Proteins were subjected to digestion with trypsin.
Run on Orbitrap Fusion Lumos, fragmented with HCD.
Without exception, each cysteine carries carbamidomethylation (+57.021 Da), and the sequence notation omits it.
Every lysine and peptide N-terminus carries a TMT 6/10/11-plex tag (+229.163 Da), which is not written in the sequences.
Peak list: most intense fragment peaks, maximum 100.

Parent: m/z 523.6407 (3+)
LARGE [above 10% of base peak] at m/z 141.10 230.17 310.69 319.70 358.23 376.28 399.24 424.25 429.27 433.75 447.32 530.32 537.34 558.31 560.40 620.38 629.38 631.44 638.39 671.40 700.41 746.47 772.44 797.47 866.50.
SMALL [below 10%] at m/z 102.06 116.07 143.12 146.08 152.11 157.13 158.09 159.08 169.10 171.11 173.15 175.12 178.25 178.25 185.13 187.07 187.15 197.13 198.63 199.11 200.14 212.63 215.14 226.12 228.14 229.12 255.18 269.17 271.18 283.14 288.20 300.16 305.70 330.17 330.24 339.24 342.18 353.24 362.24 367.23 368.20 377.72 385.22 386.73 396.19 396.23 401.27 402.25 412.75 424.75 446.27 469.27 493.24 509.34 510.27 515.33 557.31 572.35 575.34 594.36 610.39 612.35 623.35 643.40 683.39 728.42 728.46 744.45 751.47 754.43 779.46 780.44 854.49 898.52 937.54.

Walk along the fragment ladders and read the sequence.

The precursor ion (m/z 523.6407, charge 3+) has a neutral mass of 1567.900 Da.

y fragments, read from the C-terminus, starting with one water and one proton (19.018):
y1 175.12: +156.10 = R
y2 288.20: +113.08 = L/I
y3 402.25: +114.05 = N
y4 515.33: +113.08 = L/I
y5 572.35: +57.02 = G
y6 629.38: +57.03 = G
y7 700.41: +71.03 = A
y8 797.47: +97.06 = P
y9 898.52: +101.05 = T
Remaining mass between the last y ion and MH+: 670.39 = a stretch that the mass alone does not identify

In the b series, reading runs from the N-terminus and begins at a proton (1.007):
b1 358.23: +357.22 = Q with the terminal +229.16
b2 429.27: +71.04 = A
b3 558.31: +129.04 = E
b4 671.40: +113.09 = L/I
b5 772.44: +101.04 = T

With a calculated mass of 1567.888 Da, QAEITPAGGLNLR is the matched peptide. Note that the steps do not separate L from I.

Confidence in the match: secure, 99%
Matched peaks:
| m/z | ion |
|---|---|
| 102.06 | imm(E) |
| 141.10 | int. PA-28 |
| 143.12 | int. GL-28 |
| 158.09 | y1-17 |
| 169.10 | int. PA |
| 171.11 | int. GL |
| 175.12 | y1 |
| 187.15 | int. IT-28 |
| 197.13 | int. IT-18 |
| 199.11 | int. TP |
| 200.14 | int. LN-28 |
| 215.14 | int. IT |
| 226.12 | int. PAG |
| 228.14 | int. LN |
| 230.17 | tag ion |
| 271.18 | y2-17 |
| 283.14 | int. PAGG |
| 288.20 | y2 |
| 330.24 | a1 |
| 342.18 | int. GGLN |
| 358.23 | b1 |
| 385.22 | y3-17 |
| 396.23 | int. PAGGL |
| 399.24 | y8(2+) |
| 401.27 | a2 |
| 402.25 | y3 |
| 429.27 | b2 |
| 510.27 | int. PAGGLN |
| 515.33 | y4 |
| 530.32 | a3 |
| 558.31 | b3 |
| 572.35 | y5 |
| 612.35 | y6-17 |
| 629.38 | y6 |
| 643.40 | a4 |
| 671.40 | b4 |
| 683.39 | y7-17 |
| 700.41 | y7 |
| 744.45 | a5 |
| 754.43 | b5-18 |
| 772.44 | b5 |
| 780.44 | y8-17 |
| 797.47 | y8 |
| 898.52 | y9 |